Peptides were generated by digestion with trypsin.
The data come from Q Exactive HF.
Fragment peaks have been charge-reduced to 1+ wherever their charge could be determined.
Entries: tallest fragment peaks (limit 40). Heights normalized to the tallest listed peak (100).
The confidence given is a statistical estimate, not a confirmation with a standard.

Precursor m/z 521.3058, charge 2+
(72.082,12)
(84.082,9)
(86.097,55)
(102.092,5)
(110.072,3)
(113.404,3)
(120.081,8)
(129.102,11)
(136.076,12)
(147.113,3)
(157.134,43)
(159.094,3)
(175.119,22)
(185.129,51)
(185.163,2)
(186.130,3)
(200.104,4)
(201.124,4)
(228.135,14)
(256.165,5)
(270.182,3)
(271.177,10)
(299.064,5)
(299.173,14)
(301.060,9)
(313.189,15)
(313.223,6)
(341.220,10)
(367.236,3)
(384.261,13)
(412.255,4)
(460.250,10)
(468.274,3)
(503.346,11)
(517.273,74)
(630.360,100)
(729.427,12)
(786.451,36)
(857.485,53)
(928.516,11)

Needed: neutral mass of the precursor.
It is 1040.597 Da, since (m/z − 1.00728) × 2 gives that value.

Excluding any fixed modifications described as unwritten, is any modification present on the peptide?
The answer is no.

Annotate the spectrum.
72.082 = imm V | 86.097 = imm L/I | 157.134 = a(2)+ | 175.119 = y(1)+ | 185.129 = b(2)+ | 200.104 = int AAG | 228.135 = int AGV | 256.165 = b(3)+ | 270.182 = int GVI | 299.173 = int AAGV | 313.189 = b(4)+ | 341.220 = int AGVI | 384.261 = a(5)+ | 412.255 = b(5)+ | 460.250 = y(4)+ | 517.273 = y(5)+ | 630.360 = y(6)+ | 729.427 = y(7)+ | 786.451 = y(8)+ | 857.485 = y(9)+ | 928.516 = y(10)+

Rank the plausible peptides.
LAAGVIGGLDR
Match confidence: 99%

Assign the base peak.
m/z 630.360 is identified as y(6)+, representing the last 6 residues (IGGLDR), charge 1+.

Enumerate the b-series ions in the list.
b2, b3, b4 and b5.